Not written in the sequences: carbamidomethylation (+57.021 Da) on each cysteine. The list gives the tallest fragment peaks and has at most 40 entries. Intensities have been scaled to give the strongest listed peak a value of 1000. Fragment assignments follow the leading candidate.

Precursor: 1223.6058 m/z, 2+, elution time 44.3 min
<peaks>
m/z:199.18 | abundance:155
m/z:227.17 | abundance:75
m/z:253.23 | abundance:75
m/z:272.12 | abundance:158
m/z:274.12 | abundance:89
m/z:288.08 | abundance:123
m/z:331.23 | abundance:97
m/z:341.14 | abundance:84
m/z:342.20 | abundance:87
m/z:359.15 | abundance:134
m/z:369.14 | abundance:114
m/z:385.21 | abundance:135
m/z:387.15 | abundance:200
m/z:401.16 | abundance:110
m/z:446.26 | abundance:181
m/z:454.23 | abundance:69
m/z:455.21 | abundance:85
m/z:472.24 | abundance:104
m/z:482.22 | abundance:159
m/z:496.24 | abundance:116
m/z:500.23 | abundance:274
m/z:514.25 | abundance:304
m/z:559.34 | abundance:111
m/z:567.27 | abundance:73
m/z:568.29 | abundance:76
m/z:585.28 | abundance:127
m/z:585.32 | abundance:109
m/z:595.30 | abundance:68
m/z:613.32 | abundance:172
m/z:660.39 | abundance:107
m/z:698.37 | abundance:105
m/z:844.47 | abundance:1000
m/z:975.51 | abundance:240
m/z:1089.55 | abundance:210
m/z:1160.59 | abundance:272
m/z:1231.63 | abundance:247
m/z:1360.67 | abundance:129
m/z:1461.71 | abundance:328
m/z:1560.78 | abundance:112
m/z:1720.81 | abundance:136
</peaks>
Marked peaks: 331.23 is y3+ +AIK, 446.26 is y4+ +D, 559.34 is y5+ +L, 660.39 is y6+ +T, 844.47 is y8+ +PS, 975.51 is y9+ +M, 1089.55 is y10+ +N, 1160.59 is y11+ +A, 1231.63 is y12+ +A, 1360.67 is y13+ +E, 1461.71 is y14+ +T, 1560.78 is y15+ +V, 1720.81 is y16+ +C, 227.17 is b2+ +LI, 342.20 is b3+ +D, 514.25 is b5+ +N(deam)G, 613.32 is b6+ +V, 496.24 is b5-H2O+, 595.30 is b6-H2O+, 199.18 is a2+, 585.32 is a6+, 272.12 is N(deam)GV internal, 274.12 is LC internal, 288.08 is DN(deam)G internal, 385.21 is N(deam)GVL internal, 387.15 is DN(deam)GV internal, 401.16 is IDN(deam)G internal, 585.28 is PSTLDA internal
Proposed peptide: LIDN(deam)GVLCVTEAANMPSTLDAIK
Probability: 0.95
Modifications: deamidation on N4
Formula: C104H176N26O37S2
Error: -6.6 ppm
Matched intensity: 79%
Cleavages seen: 17 of 22
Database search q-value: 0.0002
Observed mass: 2445.197 Da
Order not shown by the fragments: N4-G5, P16-S17, A21-K23

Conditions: Origin (species): Flavobacterium johnsoniae UW101. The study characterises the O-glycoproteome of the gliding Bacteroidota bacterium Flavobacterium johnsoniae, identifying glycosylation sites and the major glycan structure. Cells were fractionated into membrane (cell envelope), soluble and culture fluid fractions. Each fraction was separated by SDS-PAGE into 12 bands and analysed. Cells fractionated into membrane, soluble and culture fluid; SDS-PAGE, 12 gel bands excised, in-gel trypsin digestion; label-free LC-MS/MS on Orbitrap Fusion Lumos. Experimental condition: strain: UW101; material: soluble fraction; extract: SDS-PAGE gel bands, trypsin digest. The digestion used trypsin. Recorded on Orbitrap Fusion Lumos.